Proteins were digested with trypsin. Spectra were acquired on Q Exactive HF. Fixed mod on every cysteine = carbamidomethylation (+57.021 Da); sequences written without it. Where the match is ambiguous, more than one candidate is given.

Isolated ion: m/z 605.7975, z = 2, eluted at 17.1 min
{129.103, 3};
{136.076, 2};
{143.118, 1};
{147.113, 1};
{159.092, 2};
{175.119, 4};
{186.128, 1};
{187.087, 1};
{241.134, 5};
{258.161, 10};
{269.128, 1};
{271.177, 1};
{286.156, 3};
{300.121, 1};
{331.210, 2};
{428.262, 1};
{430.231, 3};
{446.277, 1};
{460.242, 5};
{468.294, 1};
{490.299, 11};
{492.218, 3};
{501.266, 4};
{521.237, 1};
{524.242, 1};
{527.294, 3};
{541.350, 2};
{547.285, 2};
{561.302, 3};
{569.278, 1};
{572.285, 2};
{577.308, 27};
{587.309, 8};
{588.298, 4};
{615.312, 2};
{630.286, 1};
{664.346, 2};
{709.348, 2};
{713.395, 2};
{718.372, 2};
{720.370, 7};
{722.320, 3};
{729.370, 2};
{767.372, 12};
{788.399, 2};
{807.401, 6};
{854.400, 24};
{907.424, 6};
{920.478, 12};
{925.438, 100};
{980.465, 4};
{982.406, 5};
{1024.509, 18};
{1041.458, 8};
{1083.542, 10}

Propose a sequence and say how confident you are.
WVASYGSEGVR
P(correct): 0.99

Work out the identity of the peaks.
175.119: y1 +R, 331.210: y3 +GV, 547.285: y5 +SE, 767.372: y7 +YG, 854.400: y8 +S, 925.438: y9 +A, 1024.509: y10 +V, 286.156: b2 +WV, 907.424: y9-H2O, 258.161: a2, 136.076: imm Y, 159.092: imm W

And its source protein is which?
Uncharacterized protein (PPAR00522_LOCUS8886, A0A7S0UV75, Polytomella parva), residues 144 to 154.